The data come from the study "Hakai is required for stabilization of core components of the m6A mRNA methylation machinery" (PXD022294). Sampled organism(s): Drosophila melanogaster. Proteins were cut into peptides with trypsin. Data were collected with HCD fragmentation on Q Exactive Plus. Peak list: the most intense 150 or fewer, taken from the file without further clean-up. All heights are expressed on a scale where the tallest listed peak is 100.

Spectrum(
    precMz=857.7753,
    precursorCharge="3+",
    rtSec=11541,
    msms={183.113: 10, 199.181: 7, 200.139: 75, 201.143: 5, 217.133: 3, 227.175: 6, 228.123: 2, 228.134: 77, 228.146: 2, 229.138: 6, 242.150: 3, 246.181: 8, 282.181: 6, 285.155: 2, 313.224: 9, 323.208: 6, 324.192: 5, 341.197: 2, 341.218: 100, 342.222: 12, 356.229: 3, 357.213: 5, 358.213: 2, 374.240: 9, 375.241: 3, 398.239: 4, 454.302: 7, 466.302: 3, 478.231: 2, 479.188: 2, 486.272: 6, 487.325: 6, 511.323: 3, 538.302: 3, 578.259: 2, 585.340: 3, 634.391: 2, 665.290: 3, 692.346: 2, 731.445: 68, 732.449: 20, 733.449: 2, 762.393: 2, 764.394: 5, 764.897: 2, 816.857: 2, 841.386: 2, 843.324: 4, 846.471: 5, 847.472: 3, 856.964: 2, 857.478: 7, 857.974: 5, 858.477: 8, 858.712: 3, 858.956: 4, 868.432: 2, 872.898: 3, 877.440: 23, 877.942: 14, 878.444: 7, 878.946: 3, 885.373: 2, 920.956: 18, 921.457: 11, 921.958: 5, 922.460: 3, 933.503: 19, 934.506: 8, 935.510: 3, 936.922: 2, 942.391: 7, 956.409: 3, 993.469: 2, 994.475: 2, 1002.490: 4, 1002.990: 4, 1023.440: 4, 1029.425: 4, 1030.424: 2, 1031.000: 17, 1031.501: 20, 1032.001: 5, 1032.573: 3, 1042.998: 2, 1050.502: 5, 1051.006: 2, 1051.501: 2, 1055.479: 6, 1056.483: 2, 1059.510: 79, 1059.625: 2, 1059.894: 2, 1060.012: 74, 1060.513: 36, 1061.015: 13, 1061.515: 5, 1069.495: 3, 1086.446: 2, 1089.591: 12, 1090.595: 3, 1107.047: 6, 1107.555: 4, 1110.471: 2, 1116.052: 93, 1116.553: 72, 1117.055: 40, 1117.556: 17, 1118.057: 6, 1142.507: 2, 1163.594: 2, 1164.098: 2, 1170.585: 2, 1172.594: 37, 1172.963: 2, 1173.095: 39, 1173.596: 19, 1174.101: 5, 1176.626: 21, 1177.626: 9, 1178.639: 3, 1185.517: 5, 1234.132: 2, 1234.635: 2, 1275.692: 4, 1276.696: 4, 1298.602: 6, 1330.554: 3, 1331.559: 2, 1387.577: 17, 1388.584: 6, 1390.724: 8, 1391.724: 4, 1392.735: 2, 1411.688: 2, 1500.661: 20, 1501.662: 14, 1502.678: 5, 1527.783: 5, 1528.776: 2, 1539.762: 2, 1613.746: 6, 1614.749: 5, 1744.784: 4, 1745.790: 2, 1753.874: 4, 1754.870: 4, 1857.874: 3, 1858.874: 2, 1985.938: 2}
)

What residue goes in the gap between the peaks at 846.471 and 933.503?
Gap: 87.032 | Match: serine (S) | Residue mass: 87.032

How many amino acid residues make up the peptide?
24 amino acid residues.

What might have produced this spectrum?
1. NLILGGYSPEHDVSGVSDPFLQVK, 99%

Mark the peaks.
LI-CO internal = 199.181; a2 = 200.139; a2 13C = 201.143; LI internal = 227.175; b2 = 228.134; b2 13C = 229.138; LQ internal = 242.150; y2 = 246.181; a3 = 313.224; b3-H2O = 323.208; b3-NH3 = 324.192; b3 = 341.218; b3 13C = 342.222; y3-H2O = 356.229; y3-NH3 = 357.213; PFL internal = 358.213; y3 = 374.240; y3 13C = 375.241; b4 = 454.302; PEHD internal = 479.188; PFLQ internal = 486.272; y4 = 487.325; b5 = 511.323; PEHDV internal = 578.259; PFLQV internal = 585.340; y5 = 634.391; PEHDVS internal = 665.290; y6 = 731.445; y6 13C = 732.449; y6 13C2 = 733.449; y14^2 = 764.394; y14^2 13C = 764.897; y7 = 846.471; y7 13C = 847.472; y16-H2O^2 = 868.432; y16^2 = 877.440; y16^2 13C = 877.942; y16^2 13C2 = 878.444; y16^2 13C3 = 878.946; y8 = 933.503; y8 13C = 934.506; y8 13C2 = 935.510; y18^2 = 1002.490; y18^2 13C = 1002.990; y19^2 = 1031.000; y19^2 13C = 1031.501; y19^2 13C2 = 1032.001; y9 = 1032.573; b20^2 = 1042.998; y20-H2O^2 = 1050.502; y20-H2O^2 13C = 1051.006; y20-H2O^2 13C2 = 1051.501; y20^2 = 1059.510; y20^2 13C = 1060.012; y20^2 13C2 = 1060.513; y20^2 13C3 = 1061.015; y10 = 1089.591; y10 13C = 1090.595; y21-H2O^2 = 1107.047; y21-H2O^2 13C = 1107.555; y21^2 = 1116.052; y21^2 13C = 1116.553; y21^2 13C2 = 1117.055; y21^2 13C3 = 1117.556; y22^2 = 1172.594; y22^2 13C = 1173.095; y22^2 13C2 = 1173.596; y22^2 13C3 = 1174.101; y11 = 1176.626; y11 13C = 1177.626; y11 13C2 = 1178.639; y12 = 1275.692; y12 13C = 1276.696; y13 = 1390.724; y13 13C = 1391.724; y13 13C2 = 1392.735; y14 = 1527.783; y14 13C = 1528.776; y16 = 1753.874; y16 13C = 1754.870